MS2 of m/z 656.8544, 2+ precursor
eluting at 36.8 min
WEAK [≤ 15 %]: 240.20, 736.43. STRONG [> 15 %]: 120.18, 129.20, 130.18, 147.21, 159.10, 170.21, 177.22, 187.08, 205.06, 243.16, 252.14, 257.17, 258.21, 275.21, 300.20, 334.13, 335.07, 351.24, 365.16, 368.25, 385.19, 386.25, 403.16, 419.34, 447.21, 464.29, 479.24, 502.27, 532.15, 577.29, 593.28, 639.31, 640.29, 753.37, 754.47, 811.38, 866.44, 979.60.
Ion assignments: 147.21 y_1; 275.21 y_2; 403.16 y_3; 502.27 y_4; 639.31 y_5; 753.37 y_6; 866.44 y_7; 979.60 y_8; 205.06 b_2; 334.13 b_3; 447.21 b_4; 811.38 b_7; 257.17 y_2-H2O; 385.19 y_3-H2O; 736.43 y_6-NH3; 187.08 b_2-H2O; 177.22 a_2; 640.29 y_5 isotope; 754.47 y_6 isotope
Best candidate: FGELLNHVQQK - 0.99
Mods: none; Elemental formula: C59H93N17O17; Mass error: +0.5 ppm; Source protein: Glutamine and serine-rich protein 1 (QSER1, Q2KHR3); Neutral mass: 1311.694 Da

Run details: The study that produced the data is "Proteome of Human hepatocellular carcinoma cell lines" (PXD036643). Source organism: Homo sapiens. Sample conditions: run type: fraction series; strain: HCCLM3; material: cultured cells; health: hepatocellular carcinoma; medium: DMEM with 10% fetal bovine serum; extract: whole-cell lysate tryptic peptides, high-pH reversed-phase fractionated; fraction: 6. The protease here was trypsin. Acquired on Q Exactive HF with HCD. Low-resolution MS/MS; allow 0.5 m/z on fragment masses.